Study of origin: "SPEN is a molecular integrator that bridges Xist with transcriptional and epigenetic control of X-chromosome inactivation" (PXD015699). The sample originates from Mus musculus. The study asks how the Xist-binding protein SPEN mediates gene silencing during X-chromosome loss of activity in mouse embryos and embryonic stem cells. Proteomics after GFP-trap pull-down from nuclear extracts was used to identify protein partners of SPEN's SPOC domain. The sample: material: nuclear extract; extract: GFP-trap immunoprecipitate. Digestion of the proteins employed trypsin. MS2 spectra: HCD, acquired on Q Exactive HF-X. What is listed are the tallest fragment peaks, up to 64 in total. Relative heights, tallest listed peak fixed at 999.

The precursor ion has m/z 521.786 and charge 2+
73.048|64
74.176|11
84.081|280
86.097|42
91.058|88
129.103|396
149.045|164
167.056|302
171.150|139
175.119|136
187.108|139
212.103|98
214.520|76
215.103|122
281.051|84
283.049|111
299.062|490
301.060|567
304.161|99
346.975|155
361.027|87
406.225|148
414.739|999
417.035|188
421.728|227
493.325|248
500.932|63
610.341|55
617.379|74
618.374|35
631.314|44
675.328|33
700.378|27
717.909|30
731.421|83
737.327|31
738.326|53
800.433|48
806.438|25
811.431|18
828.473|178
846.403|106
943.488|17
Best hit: VDPNNTVRK (confidence 98%)
PTMs: none
Formula: C43H75N15O15
Theoretical neutral mass: 1041.5567 Da
Explained intensity: 38%
Backbone bonds with an ion: 4 of 8
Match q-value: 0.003
Species: Mus musculus
Order taken from the database: N5-K9
Interpreted peaks: 84.081 imm. K-NH3, 129.103 y1-H2O, 187.108 a2, 215.103 b2, 406.225 y7-NH3^2, 414.739 y7^2, 617.379 y5, 731.421 y6, 811.431 y7-NH3, 828.473 y7, 943.488 y8